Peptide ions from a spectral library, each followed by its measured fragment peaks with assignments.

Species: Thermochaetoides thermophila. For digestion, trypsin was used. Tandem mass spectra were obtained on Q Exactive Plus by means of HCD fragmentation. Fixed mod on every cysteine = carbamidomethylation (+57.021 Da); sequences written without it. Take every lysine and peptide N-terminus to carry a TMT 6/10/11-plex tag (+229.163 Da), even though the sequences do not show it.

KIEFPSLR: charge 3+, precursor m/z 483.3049
112.0867 3 imm R-NH3
116.0703 3
120.0805 7 imm F
158.0920 8 y1-NH3
173.4660 5
175.1186 38 y1
230.1697 20 whole tag
247.1960 3
259.1960 6
271.1759 4 y2-NH3
280.2195 11
294.2167 12 b1(2+)
336.7613 10
350.7585 6 b2(2+)
376.2748 9
401.2823 7
414.7789 3
415.2800 39 b3(2+)
433.3092 2
455.2601 6 y4-NH3
472.2871 15 y4
474.8172 14
475.3130 5
477.3008 7 p-H2O(3+)
488.3134 3
488.8135 40 b4(2+)
489.3577 3
537.3405 10 b5(2+)
566.8593 13
571.8514 20 b6-H2O(2+)
580.3559 5
580.8566 50 b6(2+)
587.4271 2 b1
609.8729 11
619.3550 21 y5
623.4023 8
628.3932 4 b7-H2O(2+)
636.8825 5
637.3973 12 b7(2+)
638.3868 8
645.3918 24
645.8915 72
646.8958 79
647.3955 100
660.8908 3
661.3939 5
672.4255 3
675.4381 3
692.4161 2
731.3770 5 y6-NH3
748.3981 11 y6
808.5249 2
809.5319 4
810.5303 4
819.4956 3
822.5049 4
829.5521 3 b3
861.4821 12 y7
976.6202 3 b4
1131.6510 3
1133.6470 8
1135.6523 4
1137.6709 7
1139.6642 10
Match probability: 99%

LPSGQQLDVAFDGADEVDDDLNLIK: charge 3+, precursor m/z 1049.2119
120.0805 9 imm F
173.4629 17
173.4724 11
215.1021 3 int(DV)
230.1696 18 whole tag
244.0920 7 int(DGA)
245.0757 8 int(DE)
263.1013 5 int(FD)
297.1186 4
301.1963 5
315.2577 5 a1
320.1233 6 int(FDG)
343.2528 32 b1
344.1433 4 int(DEV)
346.0868 5 int(DDD)
356.7125 10
357.1757 7 int(QLD)
359.1186 7 int(DGAD)
365.2255 6
375.2724 4
376.2743 100 y1
391.1591 4 int(AFDG)
420.7413 23
477.2837 12
488.1615 4
489.3584 62 y2
506.1863 5
526.2866 5
527.3381 16 b3
534.7963 19
577.2234 3
584.3285 6
584.3608 6 b4
584.8307 7
602.4420 28 y3
619.8489 8
686.2974 5
712.4170 32 b5
716.4850 42 y4
726.3396 12
812.4804 4 a6
825.4078 4
829.5679 16 y5
840.4753 35 b6
896.4417 4
944.5956 14 y6
953.3292 3
953.5590 24 b7
1059.6240 16 y7
1068.5852 72 b8
1139.6578 4 a9
1157.6283 6 y8-NH3
1167.6533 50 b9
1174.6469 46 y8
1238.6901 41 b10
1273.7220 17 y9
1384.7449 4 y10-H2O
1385.7578 15 b11
1402.7650 7 y10
1500.7715 9 b12
1501.7845 10 b12+i
1517.7848 10 y11
1645.8464 5 y13
1760.8507 3
Match probability: 99%

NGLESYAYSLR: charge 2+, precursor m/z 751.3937
110.0709 12
136.0752 35 imm Y
157.1076 4 y1-H2O
158.0918 8 y1-NH3
159.0914 4
173.1276 4 int(SL-CO)
173.4616 13
173.4710 28
175.1184 40 y1
176.1590 7
188.1591 4
201.1226 4 int(SL)
230.1695 43 whole tag
248.1797 23
271.1751 9 y2-NH3
288.2023 4 y2
316.2168 9 a1
344.2121 19 b1
358.2073 6 y3-NH3
375.2322 4 y3
376.2744 7
397.7401 5
397.7762 4
401.2339 10 b2
438.2268 5
459.2368 6
482.7506 5
486.3223 8 a3
514.3159 16 b3
521.2688 4 y4-NH3
547.2464 6
609.3337 7 y5
643.3595 22 b4
712.3792 10 b5-H2O
729.3925 4
730.3895 24 b5
733.8879 4
736.3911 9
736.8887 10
742.3846 23 p-H2O(2+)
742.8843 64 p-NH3(2+)
772.3937 6 y6
859.4310 28 y7
865.4574 7 a6
875.4454 5 b6-H2O
893.4549 35 b6
963.4935 4
964.4890 52 b7
988.4706 23 y8
1099.5548 8 a8
1101.5533 8 y9
1127.5526 20 b8
1158.5756 31 y10
1196.5721 9 b9-H2O
1214.5785 22 b9
1255.5886 4
1272.6204 25
1309.6458 4
1326.6332 13
1327.6525 9
1343.6581 44
1344.6554 100
1347.6674 46
1373.6444 5
Match probability: 99%

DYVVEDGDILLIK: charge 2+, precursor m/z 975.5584
110.0708 18
120.0805 39
136.0751 14 imm Y
138.0541 14
157.0963 9
159.0911 11
173.4674 98
175.1185 22
185.0910 21
204.0855 11
220.0926 18
230.1694 100 whole tag
248.1799 72
317.1443 41
345.1967 22 b1
376.2744 73 y1
447.3115 14
472.2675 24
480.2644 10 a2
489.3589 22 y2
508.2610 17 b2
526.2956 18
560.3605 16
579.3359 11 a3
602.4448 23 y3
607.3272 33 b3
706.3969 21 b4
715.5280 13 y4
788.4561 9
828.6105 16 y5
835.4430 14 b5
862.4190 10
869.4392 9
871.4927 12
883.4524 9
889.4977 35
900.4854 10
925.4995 18
945.4239 11
950.4642 27 b6
954.5345 18
957.4998 38
958.5168 10
960.5682 11
961.4807 8
961.5775 12
962.4752 9
966.5574 19 p-H2O(2+)
970.5577 11
988.5638 46
1000.6638 15 y7
1039.0720 18
1115.6903 10 y8
1122.5144 40 b8
1235.5995 14 b9
1244.7294 16 y9
1260.6663 8
1343.8003 14 y10
1347.7015 10
1348.6780 13 b10
1349.7004 10
1352.6876 10
1461.7738 12 b11
1931.3462 9
Match probability: 99%

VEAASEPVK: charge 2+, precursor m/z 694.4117
110.0708 5
173.1491 7
173.4615 10
173.4711 20
188.1589 4
229.1660 4
230.1695 89 whole tag
248.1801 19
273.1545 7
301.2426 23 a1
329.2370 30 b1
343.2527 5
376.2744 53 y1
433.2943 11
458.2797 44 b2
472.2960 7
473.3269 6
475.3453 5 y2
501.3221 5 a3
529.3170 30 b3
543.3322 5
571.3928 5
572.3959 89 y3
574.3754 10
600.3547 28 b4
630.3701 13
644.4062 14
653.7041 5
677.6290 5
677.8802 8
678.1331 6
683.4299 4 y4-H2O
685.4070 21 p-H2O(2+)
687.3876 27 b5
701.4398 15 y4
759.4197 19
788.4747 32 y5
789.4681 5
798.4160 12 b6-H2O
816.4288 77 b6
816.5173 4
845.4370 9
850.7950 5
851.1301 4
851.4628 6
859.5049 22 y6
873.4694 4
913.4859 7 b7
917.4891 7
930.5452 30 y7
956.4888 8
958.5123 7
984.5535 6 a8
1012.5496 19 b8
1030.5643 4
1041.5730 5 y8-H2O
1046.5328 5
1059.5863 49 y8
1158.6532 20
1213.6744 10
1229.6964 17
1230.6909 69
1231.6920 100
1234.6886 7
Match probability: 99%

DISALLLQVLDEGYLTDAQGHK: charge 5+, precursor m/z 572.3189
136.0753 77 imm Y
159.0911 27
173.4705 17
175.1182 10
223.1070 10
229.1177 7 int(LD)
230.1696 17 whole tag
242.1490 17 int(LQ)
300.1885 9
302.0971 9 int(DEG)
315.1285 8 int(DAQ)
321.6913 8
328.6987 17
343.2530 8
376.2743 100 y1
385.2276 11 y5(2+)
406.7437 7
409.2174 11
421.7616 11
442.7417 17 y6(2+)
457.2953 10
471.3114 24
475.3428 59
478.3033 14
493.2652 44 y7(2+)
513.3331 13 y2
537.2767 18
549.8076 32 y8(2+)
570.3546 33 y3
599.3713 13
616.3486 49 b4
620.3465 42
631.3360 14 y9(2+)
642.3774 8
645.4489 7
656.3922 30
658.3338 15
659.8502 16 y10(2+)
661.4217 43
666.3184 34
683.3751 8
697.3534 10
698.4135 10 y4
699.3954 55
723.4000 15
727.4277 22
729.4330 74 b5
732.4596 25
737.3563 53
757.4055 10
769.4483 9 y5
781.8834 13 y12(2+)
796.4512 26
812.4809 36
814.4603 30
842.5164 55 b6
845.5460 12
884.4776 10 y6
900.4174 21
916.5816 8
955.5990 15 b7
959.4863 10
985.5236 13 y7
987.4488 32
Match probability: 99%